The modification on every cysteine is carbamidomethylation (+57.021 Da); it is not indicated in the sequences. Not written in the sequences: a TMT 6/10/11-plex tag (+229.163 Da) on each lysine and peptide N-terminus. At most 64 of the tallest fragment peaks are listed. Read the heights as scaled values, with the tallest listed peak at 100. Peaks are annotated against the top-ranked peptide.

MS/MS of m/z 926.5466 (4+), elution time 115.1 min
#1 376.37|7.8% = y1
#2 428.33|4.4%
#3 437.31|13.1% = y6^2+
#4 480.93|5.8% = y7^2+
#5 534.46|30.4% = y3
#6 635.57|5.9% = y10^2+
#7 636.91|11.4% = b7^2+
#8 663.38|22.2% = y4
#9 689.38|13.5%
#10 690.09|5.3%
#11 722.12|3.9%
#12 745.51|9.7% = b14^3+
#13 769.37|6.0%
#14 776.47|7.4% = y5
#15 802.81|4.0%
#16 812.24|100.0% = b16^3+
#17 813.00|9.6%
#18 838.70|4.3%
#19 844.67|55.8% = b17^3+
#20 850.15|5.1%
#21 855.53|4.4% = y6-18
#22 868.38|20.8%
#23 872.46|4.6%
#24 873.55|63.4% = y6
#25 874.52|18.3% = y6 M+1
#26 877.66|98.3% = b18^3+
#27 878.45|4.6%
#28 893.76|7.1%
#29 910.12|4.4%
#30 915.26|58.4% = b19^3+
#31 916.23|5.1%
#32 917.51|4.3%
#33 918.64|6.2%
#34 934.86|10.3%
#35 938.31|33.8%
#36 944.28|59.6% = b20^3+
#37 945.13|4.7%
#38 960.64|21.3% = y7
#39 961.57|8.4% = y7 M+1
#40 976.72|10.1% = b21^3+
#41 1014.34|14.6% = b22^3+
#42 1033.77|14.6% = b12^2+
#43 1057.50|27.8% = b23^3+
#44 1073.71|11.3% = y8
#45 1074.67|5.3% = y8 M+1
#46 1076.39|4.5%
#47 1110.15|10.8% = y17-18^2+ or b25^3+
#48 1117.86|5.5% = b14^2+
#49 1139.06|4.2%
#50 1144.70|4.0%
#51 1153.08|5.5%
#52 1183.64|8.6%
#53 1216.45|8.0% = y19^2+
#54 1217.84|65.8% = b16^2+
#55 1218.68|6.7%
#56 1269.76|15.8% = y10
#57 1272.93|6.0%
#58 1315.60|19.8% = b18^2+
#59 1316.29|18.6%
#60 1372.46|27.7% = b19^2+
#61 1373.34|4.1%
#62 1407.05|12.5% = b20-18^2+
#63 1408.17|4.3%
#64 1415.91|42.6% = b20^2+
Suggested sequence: TLVNKEEPPKELPAAEPVLSPLEGTK (prob. 99%)
Elemental formula: C157[13C]16H288N34[15N]4O49; Intensity explained: 80%; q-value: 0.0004; Protein match: Polymerase delta-interacting protein 3 (POLDIP3, Q9BY77); Protein positions: 256-281; Stretches of unproven order: T1-E7, P8-L12, P13-A14, A15-E16, G24-T25

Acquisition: Material from Homo sapiens was analysed. Enzymatic digestion was performed using trypsin. How were the spectra acquired? On Orbitrap Fusion Lumos, using CID. Fragments were measured at unit resolution, so match them within 0.5 m/z.